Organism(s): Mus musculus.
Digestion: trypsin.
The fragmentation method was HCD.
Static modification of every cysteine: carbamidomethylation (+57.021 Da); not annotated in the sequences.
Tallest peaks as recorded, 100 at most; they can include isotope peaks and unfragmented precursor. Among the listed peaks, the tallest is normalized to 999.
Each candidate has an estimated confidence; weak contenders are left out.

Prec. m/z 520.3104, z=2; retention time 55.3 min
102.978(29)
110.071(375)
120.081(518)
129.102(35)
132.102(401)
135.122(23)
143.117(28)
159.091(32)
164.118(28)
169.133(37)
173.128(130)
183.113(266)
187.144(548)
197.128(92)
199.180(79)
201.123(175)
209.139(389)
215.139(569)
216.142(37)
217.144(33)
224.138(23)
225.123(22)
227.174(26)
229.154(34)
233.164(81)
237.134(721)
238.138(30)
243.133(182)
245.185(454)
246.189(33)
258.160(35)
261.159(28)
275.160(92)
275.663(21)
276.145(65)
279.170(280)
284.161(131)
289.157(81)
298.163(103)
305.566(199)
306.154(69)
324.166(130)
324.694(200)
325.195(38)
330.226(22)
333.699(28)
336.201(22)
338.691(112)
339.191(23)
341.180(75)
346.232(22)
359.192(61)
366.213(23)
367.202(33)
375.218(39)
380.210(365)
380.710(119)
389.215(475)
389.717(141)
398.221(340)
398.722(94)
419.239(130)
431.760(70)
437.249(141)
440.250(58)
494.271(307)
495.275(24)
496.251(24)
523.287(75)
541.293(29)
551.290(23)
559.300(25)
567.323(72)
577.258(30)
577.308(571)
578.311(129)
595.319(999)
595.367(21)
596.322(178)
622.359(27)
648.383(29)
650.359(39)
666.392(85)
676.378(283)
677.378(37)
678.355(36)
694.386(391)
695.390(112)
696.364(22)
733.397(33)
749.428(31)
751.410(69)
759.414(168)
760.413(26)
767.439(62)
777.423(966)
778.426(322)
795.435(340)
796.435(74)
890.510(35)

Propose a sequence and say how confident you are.
HVSLGTVTLL
Confidence: 99%

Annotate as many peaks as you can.
110.071 Imm-H, 132.102 y1, 173.128 int(SL-28), 183.113 int(SL-18), 187.144 int(TL-28), 197.128 int(TL-18), 201.123 int(SL), 209.139 a2, 215.139 int(TL), 216.142 int(TL) 13C, 227.174 y2-18, 237.134 b2, 238.138 b2 13C, 245.185 y2, 246.189 y2 13C, 289.157 b6-18^2, 298.163 b6^2, 306.154 b3-18, 324.166 b3, 338.691 b7-18^2, 339.191 b7-18^2 13C, 346.232 y3, 359.192 int(SLGT), 389.215 b8-18^2, 389.717 b8-18^2 13C, 398.221 b8^2, 398.722 b8^2 13C, 419.239 b4-18, 437.249 b4, 494.271 b5, 495.275 b5 13C, 567.323 a6, 577.308 b6-18, 578.311 b6-18 13C, 595.319 b6, 596.322 b6 13C, 666.392 a7, 676.378 b7-18, 677.378 b7-18 13C, 694.386 b7, 695.390 b7 13C, 767.439 a8, 777.423 b8-18, 778.426 b8-18 13C, 795.435 b8, 796.435 b8 13C, 890.510 b9-18